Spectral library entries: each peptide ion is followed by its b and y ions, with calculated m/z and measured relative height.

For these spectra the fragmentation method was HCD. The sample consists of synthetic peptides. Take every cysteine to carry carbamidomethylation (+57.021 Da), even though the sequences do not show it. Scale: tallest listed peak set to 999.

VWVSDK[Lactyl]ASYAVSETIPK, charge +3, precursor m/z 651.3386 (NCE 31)
147.113: 391 "y1"
244.166: 999 "y2"
286.155: 763 "b2"
385.223: 325 "b3"
394.203: 122 "b6++"
429.721: 51 "b7++"
458.297: 141 "y4"
472.255: 48 "b4"
504.274: 53 "y9++"
554.769: 15 "b9++"
583.309: 110 "y11++"
587.340: 169 "y5"
590.288: 64 "b10++"
639.822: 15 "b11++"
674.372: 451 "y6"
683.338: 21 "b12++"
683.367: 11 "y12++"
773.440: 343 "y7"
787.398: 96 "b6"
844.477: 381 "y8"
858.436: 103 "b7"
945.468: 84 "b8"
1007.541: 90 "y9"
1094.573: 49 "y10"
1165.610: 55 "y11"
1179.568: 42 "b10"
1278.636: 5 "b11"

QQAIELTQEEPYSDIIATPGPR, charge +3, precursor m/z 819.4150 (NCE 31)
175.119: 108 "y1"
257.124: 78 "b2"
264.150: 14 "y5++"
328.162: 81 "b3"
426.246: 575 "y4"
441.246: 100 "b4"
527.294: 352 "y5"
570.288: 161 "b5"
598.331: 645 "y6"
643.841: 85 "y12++"
683.372: 91 "b6"
708.362: 17 "y13++"
711.415: 617 "y7"
784.420: 64 "b7"
824.499: 110 "y8"
912.479: 12 "b8"
939.526: 197 "y9"
1026.558: 331 "y10"
1041.521: 65 "b9"
1164.589: 999 "y21++"
1170.564: 152 "b10"
1189.621: 121 "y11"
1267.616: 16 "b11"
1286.674: 385 "y12"
1430.680: 9 "b12"
1544.759: 18 "y14"
1632.739: 17 "b14"

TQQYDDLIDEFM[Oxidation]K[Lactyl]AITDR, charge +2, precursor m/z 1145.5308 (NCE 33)
175.119: 999 "y1"
230.114: 953 "b2"
290.146: 148 "y2"
358.172: 490 "b3"
391.194: 774 "y3"
504.278: 606 "y4"
521.235: 95 "b4"
575.315: 417 "y5"
636.262: 98 "b5"
751.289: 94 "b6"
775.431: 351 "y6"
864.373: 68 "b7"
922.466: 160 "y7"
1069.535: 212 "y8"
1198.577: 277 "y9"
1313.604: 640 "y10"
1426.688: 342 "y11"
1539.772: 120 "y12"
1654.799: 108 "y13"
1769.826: 85 "y14"

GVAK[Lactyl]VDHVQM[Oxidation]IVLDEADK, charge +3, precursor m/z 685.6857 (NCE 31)
147.113: 999 "y1"
157.097: 674 "b2"
228.134: 133 "b3"
262.140: 151 "y2"
333.177: 131 "y3"
345.669: 6 "y6++"
390.206: 11 "b7++"
428.250: 256 "b4"
451.745: 37 "y8++"
462.219: 184 "y4"
503.769: 109 "b9++"
577.246: 140 "y5"
577.287: 188 "b10++"
589.292: 26 "y10++"
633.829: 32 "b11++"
683.363: 18 "b12++"
707.356: 24 "y12++"
779.405: 68 "b7"
789.399: 335 "y7"
797.419: 240 "b14++"
814.403: 118 "y14++"
878.473: 88 "b8"
902.483: 72 "y8"
914.461: 384 "y15++"
949.980: 162 "y16++"
1049.518: 56 "y9"
1153.567: 35 "b10"
1177.577: 41 "y10"
1266.651: 15 "b11"
1276.645: 47 "y11"

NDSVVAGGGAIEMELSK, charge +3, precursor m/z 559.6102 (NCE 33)
147.113: 292 "y1"
230.077: 291 "b2"
234.145: 330 "y2"
317.109: 114 "b3"
347.229: 238 "y3"
416.178: 119 "b4"
425.223: 105 "y7++"
476.271: 178 "y4"
515.246: 142 "b5"
607.312: 458 "y5"
736.355: 999 "y6"
757.348: 110 "b9"
849.439: 401 "y7"
920.476: 79 "y8"
1091.540: 120 "y11"
1162.577: 69 "y12"

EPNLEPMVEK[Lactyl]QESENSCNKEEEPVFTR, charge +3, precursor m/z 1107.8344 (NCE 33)
175.119: 446 "y1"
423.235: 362 "y3"
619.356: 999 "y5"
748.399: 230 "y6"
877.441: 396 "y7"
913.909: 288 "b15++"
1006.484: 472 "y8"

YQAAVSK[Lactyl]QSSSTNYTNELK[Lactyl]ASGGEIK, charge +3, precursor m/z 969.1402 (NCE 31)
147.113: 240 "y1"
260.197: 250 "y2"
292.129: 578 "b2"
363.166: 460 "b3"
389.239: 61 "y3"
431.237: 27 "y8++"
434.203: 372 "b4"
446.261: 90 "y4"
474.743: 5 "b8++"
487.779: 24 "y9++"
503.282: 508 "y5"
518.259: 44 "b9++"
533.272: 260 "b5"
590.314: 677 "y6"
609.322: 2 "y11++"
620.304: 73 "b6"
659.846: 8 "y12++"
661.352: 999 "y7"
741.378: 10 "y13++"
794.368: 42 "b14++"
820.420: 98 "b7"
861.468: 630 "y8"
892.439: 1 "y16++"
948.479: 96 "b8"
974.552: 338 "y9"
1022.977: 20 "b18++"
1035.510: 61 "b9"
1043.500: 11 "y19++"
1103.594: 210 "y10"
1122.543: 29 "b10"
1158.553: 29 "b20++"
1187.074: 6 "y21++"
1209.575: 15 "b11"
1217.637: 279 "y11"
1307.646: 10 "y24++"
1310.622: 36 "b12"
1318.685: 230 "y12"
1323.612: 20 "b24++"
1424.665: 11 "b13"
1481.748: 42 "y13"
1587.729: 8 "b14"
1595.791: 49 "y14"
1688.776: 5 "b15"
1696.839: 15 "y15"
1802.819: 2 "b16"
1957.935: 20 "y18"

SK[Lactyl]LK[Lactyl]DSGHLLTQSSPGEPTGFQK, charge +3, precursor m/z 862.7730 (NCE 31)
147.113: 133 "y1"
201.123: 65 "b3++"
240.134: 19 "y4++"
275.171: 88 "y2"
288.155: 951 "b2"
339.184: 96 "y6++"
401.239: 408 "b3"
402.211: 17 "b6++"
432.217: 10 "y8++"
479.261: 88 "y4"
480.743: 324 "y9++"
499.251: 127 "b8++"
555.793: 73 "b9++"
580.309: 50 "y5"
601.356: 73 "b4"
612.335: 96 "b10++"
662.859: 50 "b11++"
677.362: 570 "y6"
716.383: 115 "b5"
770.404: 177 "b13++"
795.412: 67 "y15++"
803.415: 11 "b6"
806.404: 80 "y7"
863.942: 741 "y16++"
935.968: 82 "y18++"
960.479: 999 "y9"
993.482: 58 "y19++"
997.495: 53 "b8"
1004.005: 58 "b18++"
1047.510: 292 "y10"
1054.529: 35 "b19++"
1093.540: 142 "y20++"
1110.579: 116 "b9"
1134.543: 399 "y11"
1150.082: 209 "y21++"
1223.663: 159 "b10"
1324.711: 20 "b11"
1363.649: 69 "y13"
1476.733: 43 "y14"
1626.833: 41 "b14"

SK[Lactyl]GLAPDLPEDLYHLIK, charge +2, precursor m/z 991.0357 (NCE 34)
147.113: 77 "y1"
260.197: 26 "y2"
288.155: 380 "b2"
345.177: 999 "b3"
373.281: 45 "y3"
458.261: 145 "b4"
510.340: 181 "y4"
529.298: 82 "b5"
673.403: 91 "y5"
726.890: 34 "y12++"
741.378: 26 "b7"
786.487: 171 "y6"
901.514: 68 "y7"
1030.557: 42 "y8"
1127.609: 416 "y9"
1240.694: 213 "y10"
1355.721: 57 "y11"
1452.773: 719 "y12"
1523.810: 142 "y13"
1693.916: 64 "y15"

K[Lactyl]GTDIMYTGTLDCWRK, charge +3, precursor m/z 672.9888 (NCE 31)
147.113: 733 "y1"
258.145: 999 "b2"
294.155: 307 "b5++"
303.214: 148 "y2"
359.193: 948 "b3"
441.207: 225 "b7++"
474.219: 379 "b4"
489.293: 114 "y3"
491.731: 98 "b8++"
518.256: 153 "y8++"
520.242: 15 "b9++"
568.779: 254 "y9++"
587.304: 493 "b5"
718.344: 725 "b6"
829.887: 137 "y13++"
857.876: 20 "b14++"
880.411: 38 "y14++"
881.407: 64 "b7"
908.921: 320 "y15++"
935.927: 48 "b15++"
978.483: 88 "y7"
982.455: 24 "b8"
1035.504: 293 "y8"
1299.615: 19 "y10"
1368.635: 25 "b12"